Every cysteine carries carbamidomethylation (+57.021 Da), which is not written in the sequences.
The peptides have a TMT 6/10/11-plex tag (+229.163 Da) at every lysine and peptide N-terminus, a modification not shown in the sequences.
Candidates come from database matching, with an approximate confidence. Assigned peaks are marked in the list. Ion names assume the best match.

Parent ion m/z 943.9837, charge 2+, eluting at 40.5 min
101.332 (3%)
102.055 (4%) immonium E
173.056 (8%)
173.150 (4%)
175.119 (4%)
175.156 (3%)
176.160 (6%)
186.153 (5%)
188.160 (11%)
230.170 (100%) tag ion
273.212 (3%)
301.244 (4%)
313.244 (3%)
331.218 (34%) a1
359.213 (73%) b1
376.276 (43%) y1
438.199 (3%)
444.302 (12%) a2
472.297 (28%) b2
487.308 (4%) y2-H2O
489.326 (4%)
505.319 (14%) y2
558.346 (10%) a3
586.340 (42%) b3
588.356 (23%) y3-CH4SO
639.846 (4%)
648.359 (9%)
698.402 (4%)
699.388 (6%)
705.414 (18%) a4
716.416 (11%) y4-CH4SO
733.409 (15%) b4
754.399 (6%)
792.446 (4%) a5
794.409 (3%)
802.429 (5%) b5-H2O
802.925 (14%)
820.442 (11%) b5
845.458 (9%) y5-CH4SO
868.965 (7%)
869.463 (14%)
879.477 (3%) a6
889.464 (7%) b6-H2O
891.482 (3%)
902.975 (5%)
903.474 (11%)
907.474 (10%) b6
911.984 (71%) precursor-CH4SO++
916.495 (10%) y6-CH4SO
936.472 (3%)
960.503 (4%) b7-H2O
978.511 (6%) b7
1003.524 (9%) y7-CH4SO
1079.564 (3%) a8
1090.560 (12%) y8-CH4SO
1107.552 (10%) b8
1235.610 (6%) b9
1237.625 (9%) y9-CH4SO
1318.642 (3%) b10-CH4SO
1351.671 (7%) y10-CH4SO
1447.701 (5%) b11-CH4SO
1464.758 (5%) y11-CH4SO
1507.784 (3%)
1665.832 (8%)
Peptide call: ELNFSSAEQM[Oxidation]EK
Est. probability: 99%
Modified residues: oxidation on M10
Intensity explained: 80%
Cleavages seen: 11 of 11
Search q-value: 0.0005
Source protein: Retinal rod rhodopsin-sensitive cGMP 3',5'-cyclic phosphodiesterase subunit delta (Pde6d, O55057)
Residues: 62-73
Species: Mus musculus
Precursor neutral mass: 1885.953 Da

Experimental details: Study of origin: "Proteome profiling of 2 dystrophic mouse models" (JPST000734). Sample: Mus musculus. Conditions of this sample: strain: C57BL/6 background; material: tibialis anterior muscle; health: mixed: healthy and Duchenne muscular dystrophy models; time: 16 weeks of age; multiplexed genotypes: wild type, mdx, mdx52 (3 mice each); fraction: IEF fraction 34. The proteins had been digested by trypsin. Recorded with HCD fragmentation (instrument: Q Exactive).